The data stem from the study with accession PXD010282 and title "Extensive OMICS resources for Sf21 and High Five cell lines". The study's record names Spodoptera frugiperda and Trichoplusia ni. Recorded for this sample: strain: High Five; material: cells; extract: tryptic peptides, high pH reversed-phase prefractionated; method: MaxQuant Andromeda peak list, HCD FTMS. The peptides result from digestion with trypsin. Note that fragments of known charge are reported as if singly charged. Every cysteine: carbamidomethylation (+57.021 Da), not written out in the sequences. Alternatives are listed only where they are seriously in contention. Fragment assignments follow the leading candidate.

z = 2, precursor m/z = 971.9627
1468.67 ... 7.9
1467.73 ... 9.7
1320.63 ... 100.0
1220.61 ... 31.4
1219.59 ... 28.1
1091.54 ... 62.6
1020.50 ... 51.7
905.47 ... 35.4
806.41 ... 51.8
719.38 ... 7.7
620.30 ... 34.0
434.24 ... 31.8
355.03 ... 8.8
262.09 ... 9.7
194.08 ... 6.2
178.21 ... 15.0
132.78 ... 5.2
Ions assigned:
262.09  int. M(ox)N
434.24  y4
620.30  y6
719.38  y7
806.41  y8
905.47  y9
1020.50  y10
1091.54  y11
1219.59  y12
1320.63  y13
1467.73  y14
Candidate: LTM(ox)NFTQADVSVADTSAR
Confidence: almost certain
Runners-up: nothing close
Modified residues: oxidation on M3
Formula: C80H131N23O31S
Error: +0.3 ppm
Organism: Trichoplusia ni
Measured neutral mass: 1941.911 Da
Residues whose order the peaks leave open: L1-N4, A13-D14, T15-R18